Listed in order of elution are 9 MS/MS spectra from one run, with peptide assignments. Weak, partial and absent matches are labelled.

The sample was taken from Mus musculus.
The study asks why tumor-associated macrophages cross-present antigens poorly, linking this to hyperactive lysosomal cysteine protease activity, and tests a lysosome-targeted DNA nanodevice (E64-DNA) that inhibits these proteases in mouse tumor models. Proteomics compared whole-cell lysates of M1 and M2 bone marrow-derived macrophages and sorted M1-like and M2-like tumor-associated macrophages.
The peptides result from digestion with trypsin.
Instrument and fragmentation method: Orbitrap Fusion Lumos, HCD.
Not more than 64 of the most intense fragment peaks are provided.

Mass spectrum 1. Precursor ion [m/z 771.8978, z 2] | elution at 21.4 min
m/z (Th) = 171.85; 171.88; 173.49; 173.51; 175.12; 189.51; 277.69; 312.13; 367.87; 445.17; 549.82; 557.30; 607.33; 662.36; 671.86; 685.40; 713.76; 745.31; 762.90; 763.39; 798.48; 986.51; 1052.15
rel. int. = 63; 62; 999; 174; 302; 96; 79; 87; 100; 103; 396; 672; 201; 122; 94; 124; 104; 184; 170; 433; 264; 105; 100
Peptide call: SNQN[+0.9840]GKDLKPSTPR
Posterior probability: 0.90
Fragment ions:
175.12: y1+
312.13: b3-H2O+
445.17: b4+
549.82: y10++
557.30: y5+
607.33: y11++
662.36: y12-H2O++
685.40: y6+
745.31: b7+
762.90: parent-H2O++
763.39: parent-NH3++
798.48: y7+

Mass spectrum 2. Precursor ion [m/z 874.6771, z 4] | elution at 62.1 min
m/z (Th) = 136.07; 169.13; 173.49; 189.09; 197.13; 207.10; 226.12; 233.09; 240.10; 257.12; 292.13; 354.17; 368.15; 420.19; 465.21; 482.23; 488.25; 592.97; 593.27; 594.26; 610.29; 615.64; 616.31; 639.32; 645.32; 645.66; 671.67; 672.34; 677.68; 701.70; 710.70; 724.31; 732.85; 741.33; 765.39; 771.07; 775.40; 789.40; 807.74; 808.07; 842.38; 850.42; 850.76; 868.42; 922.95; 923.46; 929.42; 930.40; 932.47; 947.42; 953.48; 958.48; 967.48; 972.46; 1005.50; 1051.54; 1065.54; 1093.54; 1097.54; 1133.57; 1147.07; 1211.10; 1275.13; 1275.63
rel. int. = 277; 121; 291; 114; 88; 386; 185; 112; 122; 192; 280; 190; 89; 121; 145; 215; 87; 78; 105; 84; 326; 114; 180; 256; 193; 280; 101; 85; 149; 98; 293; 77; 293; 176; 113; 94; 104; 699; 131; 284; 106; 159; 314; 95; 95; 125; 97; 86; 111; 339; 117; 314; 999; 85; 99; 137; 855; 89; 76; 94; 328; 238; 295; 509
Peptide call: RPTEQQQPQPHHIPTSAPVYQQPQQQQMTS
Posterior probability: 0.90
Fragment ions:
136.07: immonium Y
169.13: int(PV-CO)
189.09: y2-H2O+
197.13: int(PV)
207.10: y2+
226.12: int(QP)
233.09: int(MT)
257.12: int(QQ)
292.13: int(YQ)
354.17: int(QQP)
420.19: int(YQQ)
482.23: int(QQQP)
488.25: int(PVYQ)
594.26: y5+
610.29: int(PQQQQ)
616.31: int(PVYQQ)
645.32: b17+++
645.66: b17+++ iso1
677.68: b18+++
710.70: b19+++
732.85: b12++
741.33: int(PQQQQM)
789.40: b13++
807.74: b21+++
808.07: b21+++ iso1
850.42: b22+++
850.76: b22+++ iso1
868.42: b7+
922.95: b16-H2O++
923.46: b16-NH3++
929.42: y8-H2O+
930.40: y8-NH3+
947.42: y8+
958.48: b17-H2O++
967.48: b17++
1065.54: b19++
1093.54: b9+
1147.07: b20++
1211.10: b21++
1275.13: b22++
1275.63: b22++ iso1

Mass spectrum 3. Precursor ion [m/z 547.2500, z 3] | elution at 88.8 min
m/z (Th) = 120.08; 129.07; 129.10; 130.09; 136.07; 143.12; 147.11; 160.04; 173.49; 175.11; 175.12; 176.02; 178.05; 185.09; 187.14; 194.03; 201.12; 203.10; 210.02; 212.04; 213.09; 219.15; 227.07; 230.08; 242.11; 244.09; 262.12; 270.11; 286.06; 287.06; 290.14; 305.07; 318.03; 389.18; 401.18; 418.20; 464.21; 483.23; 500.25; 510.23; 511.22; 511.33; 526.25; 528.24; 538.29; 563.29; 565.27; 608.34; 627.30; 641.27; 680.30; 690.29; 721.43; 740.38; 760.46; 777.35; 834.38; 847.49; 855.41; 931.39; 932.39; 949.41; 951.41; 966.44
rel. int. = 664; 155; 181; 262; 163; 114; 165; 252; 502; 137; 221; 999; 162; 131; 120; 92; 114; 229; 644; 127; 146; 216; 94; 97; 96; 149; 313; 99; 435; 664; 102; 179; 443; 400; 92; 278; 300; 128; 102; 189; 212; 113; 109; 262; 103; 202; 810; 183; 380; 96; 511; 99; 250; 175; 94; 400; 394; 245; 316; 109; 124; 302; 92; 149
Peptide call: TTFNVQDGPDFQDR
Posterior probability: 0.99
Fragment ions:
120.08: immonium F
175.11: a2+
175.12: y1+
185.09: b2-H2O+
203.10: b2+
270.11: int(DGP)
290.14: y2+
389.18: y6++
401.18: y3-NH3+
418.20: y3+
464.21: b4+
563.29: b5+
565.27: y4+
680.30: y5+
777.35: y6+
834.38: y7+
931.39: y8-H2O+
932.39: y8-NH3+
949.41: y8+

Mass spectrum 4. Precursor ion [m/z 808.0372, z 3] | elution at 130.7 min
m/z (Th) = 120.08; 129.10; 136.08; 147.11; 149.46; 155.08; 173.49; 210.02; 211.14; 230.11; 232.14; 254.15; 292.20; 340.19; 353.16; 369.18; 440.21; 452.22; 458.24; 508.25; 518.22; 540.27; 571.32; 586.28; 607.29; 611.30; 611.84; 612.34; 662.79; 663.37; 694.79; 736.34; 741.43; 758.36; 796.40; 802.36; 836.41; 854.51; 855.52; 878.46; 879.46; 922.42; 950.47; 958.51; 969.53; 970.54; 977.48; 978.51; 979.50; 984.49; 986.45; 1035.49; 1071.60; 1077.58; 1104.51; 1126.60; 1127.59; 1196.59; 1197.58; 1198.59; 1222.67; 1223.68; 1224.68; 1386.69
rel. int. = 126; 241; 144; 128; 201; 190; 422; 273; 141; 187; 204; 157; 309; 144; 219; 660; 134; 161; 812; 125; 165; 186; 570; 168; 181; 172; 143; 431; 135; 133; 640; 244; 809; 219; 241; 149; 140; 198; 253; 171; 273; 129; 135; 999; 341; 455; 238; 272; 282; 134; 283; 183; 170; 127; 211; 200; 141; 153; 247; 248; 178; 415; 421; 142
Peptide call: no confident match

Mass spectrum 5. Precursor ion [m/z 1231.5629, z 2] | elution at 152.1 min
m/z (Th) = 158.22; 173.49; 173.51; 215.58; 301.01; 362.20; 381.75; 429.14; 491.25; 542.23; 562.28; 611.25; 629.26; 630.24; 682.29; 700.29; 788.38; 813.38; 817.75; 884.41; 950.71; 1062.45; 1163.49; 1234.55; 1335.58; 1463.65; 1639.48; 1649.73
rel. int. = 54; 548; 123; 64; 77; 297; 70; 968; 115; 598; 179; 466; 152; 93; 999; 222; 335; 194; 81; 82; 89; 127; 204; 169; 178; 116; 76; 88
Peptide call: C[+39.9949]VDALSAISVQTATC[+57.0215]NPEAESQK
Posterior probability: 0.70
Not ruled out: none of these (confidence 0.30)
Fragment ions:
362.20: y3+
429.14: b4+
491.25: y4+
542.23: b5+
562.28: y5+
611.25: b6-H2O+
629.26: b6+
682.29: b7-H2O+
700.29: b7+
788.38: y7+
813.38: b8+
884.41: y8-H2O+
1062.45: y9+
1163.49: y10+
1234.55: y11+
1335.58: y12+
1463.65: y13+
1649.73: y15+

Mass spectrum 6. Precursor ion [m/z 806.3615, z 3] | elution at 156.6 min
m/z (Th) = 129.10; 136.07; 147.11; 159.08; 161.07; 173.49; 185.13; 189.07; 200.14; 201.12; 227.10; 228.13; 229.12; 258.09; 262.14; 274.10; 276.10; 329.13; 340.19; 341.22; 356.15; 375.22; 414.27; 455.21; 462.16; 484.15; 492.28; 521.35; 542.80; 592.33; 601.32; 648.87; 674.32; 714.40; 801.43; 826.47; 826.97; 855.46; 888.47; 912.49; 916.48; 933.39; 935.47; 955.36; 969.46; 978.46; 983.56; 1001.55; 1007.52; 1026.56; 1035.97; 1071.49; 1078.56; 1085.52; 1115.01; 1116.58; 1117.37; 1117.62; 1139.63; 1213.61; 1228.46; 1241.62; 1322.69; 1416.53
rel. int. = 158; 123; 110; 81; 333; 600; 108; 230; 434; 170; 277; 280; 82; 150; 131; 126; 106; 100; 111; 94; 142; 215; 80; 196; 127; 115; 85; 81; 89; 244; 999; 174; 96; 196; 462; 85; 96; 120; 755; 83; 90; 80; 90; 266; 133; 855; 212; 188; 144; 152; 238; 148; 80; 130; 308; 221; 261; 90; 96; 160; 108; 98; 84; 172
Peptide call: GMSADPEEYDLADLSSLPEIDK with a sodium ion in place of a proton (+21.982 Da) (unlocalised)
Posterior probability: 0.90
Fragment ions:
129.10: y1-H2O+
136.07: immonium Y
147.11: y1+
159.08: int(SA)
161.07: a2+
185.13: int(LA)
189.07: b2+
201.12: int(LS)
227.10: int(PE)
229.12: int(DL)
258.09: b3-H2O+
262.14: y2+
274.10: int(SAD)
276.10: b3+
329.13: b4-H2O+
340.19: int(LPE)
375.22: y3+
455.21: int(PEID)
462.16: b5+
601.32: y5+
714.40: y6+
801.43: y7+
888.47: y8+
969.46: y17-H2O++
978.46: y17++
1001.55: y9+
1035.97: y18++
1071.49: y19++
1115.01: y20++
1116.58: y10+
1117.37: b10+
1416.53: b13+

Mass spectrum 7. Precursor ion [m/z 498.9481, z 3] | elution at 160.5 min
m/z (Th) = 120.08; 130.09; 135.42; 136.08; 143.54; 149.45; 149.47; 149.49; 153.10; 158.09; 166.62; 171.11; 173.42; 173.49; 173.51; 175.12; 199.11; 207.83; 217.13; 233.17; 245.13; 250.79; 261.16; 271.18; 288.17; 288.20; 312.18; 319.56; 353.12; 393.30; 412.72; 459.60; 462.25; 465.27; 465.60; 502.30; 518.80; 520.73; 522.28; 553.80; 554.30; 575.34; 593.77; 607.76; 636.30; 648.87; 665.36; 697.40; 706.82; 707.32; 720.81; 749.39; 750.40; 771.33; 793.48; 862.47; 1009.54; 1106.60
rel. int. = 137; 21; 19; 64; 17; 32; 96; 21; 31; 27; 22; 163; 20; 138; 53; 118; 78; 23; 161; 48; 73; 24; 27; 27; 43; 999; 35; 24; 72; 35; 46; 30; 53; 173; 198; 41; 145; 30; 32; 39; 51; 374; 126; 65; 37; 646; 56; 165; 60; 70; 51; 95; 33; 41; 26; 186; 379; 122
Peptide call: TPFLLVGTQIDLR with a sodium ion in place of a proton (+21.982 Da); the site is not settled
Posterior probability: 0.90
Fragment ions:
120.08: immonium F
158.09: y1-NH3+
171.11: a2+
175.12: y1+
199.11: b2+
217.13: int(PF-CO)
233.17: int(FL-CO)
245.13: int(PF)
261.16: int(FL)
271.18: y2-NH3+
288.20: y2+
412.72: y7++
462.25: y8++
465.27: y12+++
465.60: y12+++ iso1
518.80: y9++
575.34: y10++
648.87: y11++
697.40: y12++
749.39: y6-H2O+

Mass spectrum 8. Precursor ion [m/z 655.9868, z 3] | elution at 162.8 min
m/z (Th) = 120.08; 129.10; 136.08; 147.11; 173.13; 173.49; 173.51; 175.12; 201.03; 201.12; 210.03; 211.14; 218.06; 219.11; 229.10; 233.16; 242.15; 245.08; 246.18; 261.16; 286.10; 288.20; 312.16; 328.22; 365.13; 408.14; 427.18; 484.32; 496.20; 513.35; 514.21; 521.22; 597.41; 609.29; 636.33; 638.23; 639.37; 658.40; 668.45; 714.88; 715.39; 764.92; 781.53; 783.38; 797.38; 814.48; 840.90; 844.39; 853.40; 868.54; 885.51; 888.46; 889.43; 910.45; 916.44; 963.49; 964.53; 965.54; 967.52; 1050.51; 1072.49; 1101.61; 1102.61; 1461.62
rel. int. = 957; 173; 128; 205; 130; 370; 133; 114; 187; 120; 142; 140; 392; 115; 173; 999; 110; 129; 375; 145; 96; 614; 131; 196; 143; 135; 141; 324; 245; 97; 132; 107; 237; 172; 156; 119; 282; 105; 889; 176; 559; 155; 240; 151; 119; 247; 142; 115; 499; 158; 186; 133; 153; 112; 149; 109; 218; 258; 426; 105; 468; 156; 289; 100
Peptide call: FIEDYLLPDTTFGADVK plus a sodium ion in place of a proton (+21.982 Da), site not determined
Posterior probability: 0.40
Not ruled out: none of these (confidence 0.60)
Fragment ions:
120.08: immonium F
129.10: y1-H2O+
136.08: immonium Y
147.11: y1+
233.16: a2+
246.18: y2+
261.16: b2+
408.14: int(EDY)
521.22: int(IEDY)
636.33: y6+
844.39: y15-H2O++
853.40: y15++
1072.49: y10+

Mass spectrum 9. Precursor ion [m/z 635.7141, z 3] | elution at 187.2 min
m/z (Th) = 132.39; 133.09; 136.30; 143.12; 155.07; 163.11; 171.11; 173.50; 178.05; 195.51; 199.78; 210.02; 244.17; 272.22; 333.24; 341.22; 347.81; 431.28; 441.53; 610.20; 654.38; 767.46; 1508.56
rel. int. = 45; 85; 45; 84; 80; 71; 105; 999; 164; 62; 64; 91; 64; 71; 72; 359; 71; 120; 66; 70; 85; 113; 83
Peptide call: GLGQVAVTVQALLELAPPK selected as M+1
Posterior probability: 0.90
Fragment ions:
143.12: a2+
171.11: b2+
244.17: y2+
341.22: y3+
654.38: y6+
767.46: y7+